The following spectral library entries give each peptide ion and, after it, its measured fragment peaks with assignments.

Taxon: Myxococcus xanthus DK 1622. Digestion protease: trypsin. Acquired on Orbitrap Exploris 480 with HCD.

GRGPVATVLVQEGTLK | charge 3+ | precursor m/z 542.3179
254.151 6 internal-GPV
255.662 9
260.196 8 y2
280.140 17
297.183 10
306.185 14
311.177 28 b7-H2O++
320.181 12 b7++
333.194 7
346.716 18
355.187 6
355.723 7
360.712 34 b8-H2O++
361.204 11 b8-NH3++
369.717 15 b8++
387.723 9 y7++
417.255 7 b9-H2O++
418.266 21 y4
426.260 6 b9++
426.755 5
430.206 16
450.247 5 b5-NH3
467.275 9 b5
471.265 18
485.771 14
515.297 13
529.291 10
538.312 21 b6
547.310 29 y5
550.314 6
551.304 7
564.289 7
595.332 10 b12-H2O++
607.849 10
611.365 9 a7
616.379 6
621.348 48 b7-H2O
627.344 7
639.358 62 b7
657.356 15 y6-H2O
658.343 36 y6-NH3
664.383 7
667.862 8
675.367 67 y6
691.376 14
692.365 6
694.398 7
703.376 6
709.368 10
710.435 26 a8
721.413 21
738.425 81 b8
750.395 6
756.430 5 y7-H2O
774.436 100 y7
804.454 11
805.422 8
822.435 7
823.515 8 a9
851.511 36 b9
870.504 5
887.520 72 y8
950.587 6 b10
986.578 7
Confidence in the match: 99%

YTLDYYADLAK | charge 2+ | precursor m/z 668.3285
251.102 4
259.109 5
261.126 13
265.118 54 b2
285.088 4
288.134 4
300.154 4 internal-ADL
319.198 10
330.166 8 internal-TLD
331.234 14 y3
348.156 6
350.134 6 internal-YAD
360.191 12 b3-H2O
392.180 6 internal-LDY
400.218 5
438.744 6
439.240 4
442.163 5 internal-DYY
446.261 14 y4
448.242 10
493.228 11 b4
496.255 5
513.195 6 internal-DYYA
517.298 21 y5
552.797 3
578.256 4
626.343 9
628.207 5
634.321 18
638.289 4
640.314 5
649.837 4
650.324 3
658.318 17
658.840 22
659.334 28
664.324 4
680.362 36 y6
739.423 7
741.311 11
744.368 4
745.351 10
762.378 16
793.381 4
812.346 4
821.383 12
843.424 51 y7
854.389 4
860.376 4
863.910 3
877.405 31
904.423 9
922.433 8
940.442 6 y8-H2O
958.451 88 y8
988.477 20
1063.487 10
1071.537 100 y9
1075.511 13
1154.570 3 y10-H2O
1164.529 6
1172.583 33 y10
1182.583 5
1327.598 7
Confidence in the match: 99%

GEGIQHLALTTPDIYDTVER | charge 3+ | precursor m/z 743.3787
298.177 6
304.163 4 y2
314.134 5 internal-TPD
326.171 14 internal-PDI
329.182 4
389.713 3
403.229 4 y3
403.712 3 b8++
445.229 3
446.256 4
460.253 4 b9++
461.246 3
495.755 3
496.780 3
501.771 6 b10-H2O++
504.278 21 y4
510.775 5 b10++
538.298 2
543.290 7
545.264 5 y9-H2O++
552.296 17 b11-H2O++
554.269 83 y9++
561.301 3 b11++
604.261 3 internal-PDIYD
604.793 12 y10++
619.304 31 y5
622.294 5 b6
637.303 4
649.328 3
728.860 6
731.371 12
733.435 4
735.377 14 b7
782.367 66 y6
785.398 5
806.415 24 b8
816.473 3
820.919 5
871.445 3
889.452 3
891.495 4
895.451 29 y7
899.953 7
907.467 4
919.497 29 b9
943.470 4
971.984 6
990.505 5
992.540 2
1002.535 15 b10-H2O
1008.516 3
1010.478 27 y8
1020.545 15 b10
1029.499 7
1059.568 4
1077.571 3
1085.571 13
1089.516 3 y9-H2O
1103.584 19 b11-H2O
1107.532 100 y9
1121.594 19 b11
1208.579 9 y10
1309.620 5 y11
1333.673 7 b13
Confidence in the match: 99%

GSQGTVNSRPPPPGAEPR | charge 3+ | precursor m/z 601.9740
255.109 7 b3-H2O
265.751 6
272.172 28 y2
337.591 8
376.257 13
456.248 12
459.248 10 y9++
530.266 13 b6
533.774 7
537.293 15 y10++
542.280 9
547.953 14
548.287 24
580.815 34 y11++
584.622 8
586.298 10
590.304 9
592.330 37
592.814 25
595.292 7
626.328 26 y6
637.833 18 y12++
638.327 30 b13++
687.370 25 y13++
687.861 40
689.322 7
723.384 10 y7
730.381 18
732.380 9
737.889 14 y14++
738.389 25 y14++ isotope
738.879 11
757.409 10 y15-H2O++
757.895 15 y15-NH3++
766.410 39 y15++
766.898 100
800.400 8
820.440 8 y8
821.924 11 y16-NH3++
822.423 18 y16-NH3++ isotope
830.923 13
832.395 8
845.419 10
846.473 8
913.440 11
914.444 26
917.489 14 y9
976.421 17
1019.410 15
1090.454 9
Confidence in the match: 99%